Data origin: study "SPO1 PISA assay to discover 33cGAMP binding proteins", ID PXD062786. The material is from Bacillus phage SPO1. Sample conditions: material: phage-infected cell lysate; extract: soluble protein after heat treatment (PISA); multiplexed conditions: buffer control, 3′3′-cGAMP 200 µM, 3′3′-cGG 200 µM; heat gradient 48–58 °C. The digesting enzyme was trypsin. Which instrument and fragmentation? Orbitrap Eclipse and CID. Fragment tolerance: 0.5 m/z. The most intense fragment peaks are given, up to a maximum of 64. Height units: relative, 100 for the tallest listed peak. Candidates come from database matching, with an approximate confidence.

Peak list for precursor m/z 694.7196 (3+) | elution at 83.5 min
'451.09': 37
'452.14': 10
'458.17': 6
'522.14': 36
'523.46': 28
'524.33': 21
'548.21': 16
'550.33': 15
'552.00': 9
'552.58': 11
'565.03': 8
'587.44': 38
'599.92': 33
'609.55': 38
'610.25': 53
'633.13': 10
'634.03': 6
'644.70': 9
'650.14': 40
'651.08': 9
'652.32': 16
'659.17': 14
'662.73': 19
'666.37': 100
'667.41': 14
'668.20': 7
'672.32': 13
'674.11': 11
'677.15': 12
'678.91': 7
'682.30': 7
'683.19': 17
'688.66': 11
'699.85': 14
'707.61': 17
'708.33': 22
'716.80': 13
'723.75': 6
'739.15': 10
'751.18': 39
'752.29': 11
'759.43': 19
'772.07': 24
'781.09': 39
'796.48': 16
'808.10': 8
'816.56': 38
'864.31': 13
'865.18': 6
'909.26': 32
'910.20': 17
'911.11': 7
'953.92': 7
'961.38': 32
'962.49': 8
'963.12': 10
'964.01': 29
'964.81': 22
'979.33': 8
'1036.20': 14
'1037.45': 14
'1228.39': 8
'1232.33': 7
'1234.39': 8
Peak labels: 451.09 is y1, 452.14 is y1 isotope, 522.14 is y2, 523.46 is b7^2+, 552.58 is b8^2+, 587.44 is y8^2+, 609.55 is b9^2+, 610.25 is b3, 633.13 is y3-NH3, 650.14 is y3, 651.08 is y3 isotope, 666.37 is b10^2+, 672.32 is y10^2+, 688.66 is precursor-H2O^3+, 716.80 is b11^2+, 739.15 is b4, 751.18 is y4, 752.29 is y4 isotope, 781.09 is b12^2+, 816.56 is b13^2+, 864.31 is y5, 865.18 is y5 isotope, 909.26 is b6, 910.20 is b6 isotope, 979.33 is y6, 1036.20 is y7
Possible sequences: {"[TMTpro]-YAAEGIHGDLTQAK[TMTpro]": "99%"}
Elemental formula: C80[13C]14H150N20[15N]4O28
Monoisotopic mass: 2081.1402 Da
Precursor mass error: -1.6 ppm
Explained intensity: 56%
Backbone bonds with an ion: 10 of 13
Neutral mass: 2081.137 Da